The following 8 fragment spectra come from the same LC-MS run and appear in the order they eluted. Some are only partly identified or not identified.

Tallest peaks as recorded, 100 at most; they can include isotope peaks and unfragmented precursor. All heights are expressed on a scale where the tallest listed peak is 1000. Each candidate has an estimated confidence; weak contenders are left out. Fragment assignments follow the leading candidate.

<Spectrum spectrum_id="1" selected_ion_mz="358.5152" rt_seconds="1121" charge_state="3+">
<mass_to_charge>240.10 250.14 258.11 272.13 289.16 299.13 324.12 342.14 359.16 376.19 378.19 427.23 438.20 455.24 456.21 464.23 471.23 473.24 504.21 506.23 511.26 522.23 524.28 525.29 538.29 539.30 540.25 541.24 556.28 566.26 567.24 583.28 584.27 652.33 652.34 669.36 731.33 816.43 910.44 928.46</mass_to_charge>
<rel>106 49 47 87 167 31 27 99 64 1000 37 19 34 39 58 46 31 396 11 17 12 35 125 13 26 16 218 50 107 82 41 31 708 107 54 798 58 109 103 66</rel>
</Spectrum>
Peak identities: y2 +NR 289.16, y3 +S 376.19, y4 +P 473.24, y5 +T(-h2o) 556.28, y6 +L 669.36, y7 +F 816.43, b2 +QE 258.11, y2-NH3 272.13, y4-H2O 455.24, y4-NH3 456.21, y6-NH3 652.34, y8-NH3 928.46, y8-H2O++ 464.23, b2-H2O 240.10, b5-H2O 583.28, b5-NH3 584.27
Candidate sequences:
1. QEFLT(-h2o)PSNR: 90%

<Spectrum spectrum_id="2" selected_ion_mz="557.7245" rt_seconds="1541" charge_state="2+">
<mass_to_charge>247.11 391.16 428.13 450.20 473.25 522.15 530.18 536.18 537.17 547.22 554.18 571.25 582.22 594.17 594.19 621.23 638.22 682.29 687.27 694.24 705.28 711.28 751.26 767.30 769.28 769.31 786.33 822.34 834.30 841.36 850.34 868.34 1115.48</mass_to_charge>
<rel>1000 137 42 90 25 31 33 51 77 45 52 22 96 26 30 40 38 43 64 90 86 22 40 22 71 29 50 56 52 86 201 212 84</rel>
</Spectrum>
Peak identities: y2 +PM 247.11, b4 450.20, b7 +M(ox)DG 769.28, b8 +V 868.34, b6-H2O 694.24, b7-CH4SO 705.28, b7-H2O 751.26, b8-H2O 850.34
Candidate sequences:
1. GTQYM(ox)DGVPM: 55%

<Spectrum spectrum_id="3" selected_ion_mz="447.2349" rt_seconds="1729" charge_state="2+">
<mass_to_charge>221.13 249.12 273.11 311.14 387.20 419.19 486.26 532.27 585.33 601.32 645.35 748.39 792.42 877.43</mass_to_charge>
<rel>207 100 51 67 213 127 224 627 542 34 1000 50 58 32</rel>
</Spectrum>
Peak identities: y3 +EDR 419.19, y4 +L 532.27, y5 +L 645.35, y6 +F 792.42, b2 +TF 249.12, y2-NH3 273.11, a2 221.13
Candidate sequences:
1. TFLLEDR: 99%

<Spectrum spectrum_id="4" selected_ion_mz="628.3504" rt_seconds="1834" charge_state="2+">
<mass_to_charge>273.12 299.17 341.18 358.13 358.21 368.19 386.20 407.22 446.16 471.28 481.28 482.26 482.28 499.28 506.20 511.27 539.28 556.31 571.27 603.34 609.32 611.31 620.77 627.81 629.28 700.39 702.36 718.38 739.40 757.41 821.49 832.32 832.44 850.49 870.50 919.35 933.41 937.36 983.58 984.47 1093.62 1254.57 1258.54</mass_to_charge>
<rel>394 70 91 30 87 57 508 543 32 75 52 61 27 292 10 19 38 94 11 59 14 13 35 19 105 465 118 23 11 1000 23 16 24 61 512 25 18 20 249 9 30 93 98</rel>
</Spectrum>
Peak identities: y3 +PYK 407.22, y5 +PV 603.34, y6 +P 700.39, y7 +G 757.41, y8 +I 870.50, y9 +L 983.58, b3 +SGQ 273.12, b4 +L 386.20, b5 +I 499.28, b6 +G 556.31, b4-H2O 368.19, b5-H2O 481.28, b5-NH3 482.26, b6-NH3 539.28, b9-NH3 832.44, a4 358.21, int(GQL) 299.17, b5-H2O isotope 482.28
Candidate sequences:
1. SGQLIGPPVPYK: 99%

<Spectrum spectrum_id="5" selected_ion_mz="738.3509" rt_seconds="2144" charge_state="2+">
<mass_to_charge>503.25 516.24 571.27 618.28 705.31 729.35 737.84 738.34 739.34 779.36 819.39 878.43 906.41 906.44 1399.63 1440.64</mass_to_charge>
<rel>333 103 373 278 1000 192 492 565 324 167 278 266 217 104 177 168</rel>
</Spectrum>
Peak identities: y4 503.25, y5 +D 618.28, y6 +S 705.31, b5 571.27, prec-H2O++ 729.35
Candidate sequences:
1. SNLQQSISDAEQR: 85%

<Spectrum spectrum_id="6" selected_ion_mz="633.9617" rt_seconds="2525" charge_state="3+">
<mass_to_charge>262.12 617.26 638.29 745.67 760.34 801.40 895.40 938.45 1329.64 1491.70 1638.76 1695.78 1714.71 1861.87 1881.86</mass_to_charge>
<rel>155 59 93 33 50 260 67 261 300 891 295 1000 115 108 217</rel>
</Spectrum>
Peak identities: y7 801.40, y8 +H 938.45, y12 1491.70, y13 +F 1638.76, y14 +G 1695.78, b3 +GFG 262.12
Candidate sequences:
1. GFGFYNYLHGPNPFNR: 90%

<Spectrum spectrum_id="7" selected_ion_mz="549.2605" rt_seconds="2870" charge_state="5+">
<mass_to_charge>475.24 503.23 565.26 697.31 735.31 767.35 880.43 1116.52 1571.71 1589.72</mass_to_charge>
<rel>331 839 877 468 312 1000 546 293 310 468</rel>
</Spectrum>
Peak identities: y4 565.26, y6 +AM 767.35, y7 +I 880.43, b4 503.23, a4 475.24
Candidate sequences:
1. DLHHPFHLHGYDFFVIAMDQFR: 60%

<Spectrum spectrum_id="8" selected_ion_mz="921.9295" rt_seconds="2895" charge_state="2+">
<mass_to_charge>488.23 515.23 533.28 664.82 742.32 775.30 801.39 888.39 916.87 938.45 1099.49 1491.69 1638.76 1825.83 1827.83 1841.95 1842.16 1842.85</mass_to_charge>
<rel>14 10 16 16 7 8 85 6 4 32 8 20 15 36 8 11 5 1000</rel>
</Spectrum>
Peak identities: y4 533.28, y7 +GPN 801.39, y8 +H 938.45, y11++ +NYL 664.82, y12 +Y 1491.69, y13 +F 1638.76, b4 515.23, b9 1099.49, b6-NH3 775.30, b7-NH3 888.39, prec 1842.85
Candidate sequences:
1. FGFYNYLHGPNPFNR: 90%

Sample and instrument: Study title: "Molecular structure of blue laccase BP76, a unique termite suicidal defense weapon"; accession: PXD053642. Species sampled: Neocapritermes taracua. The study determines the structure of the native blue laccase BP76 that termite workers store externally for suicidal colony defence. A single LC-MS/MS run of digested purified protein was used to characterise the modification product of a K189–C292 crosslink and to confirm suspected sequence mutations. Purified BP76 reduced with TCEP, alkylated with chloroacetamide, digested with LysC then trypsin; nanoLC on C18 (5–35% ACN, 35 min) coupled to timsTOF SCP, positive-mode DDA PASEF. Proteins were cut into peptides with trypsin. The mass spectrometer used for acquisition was timsTOF SCP.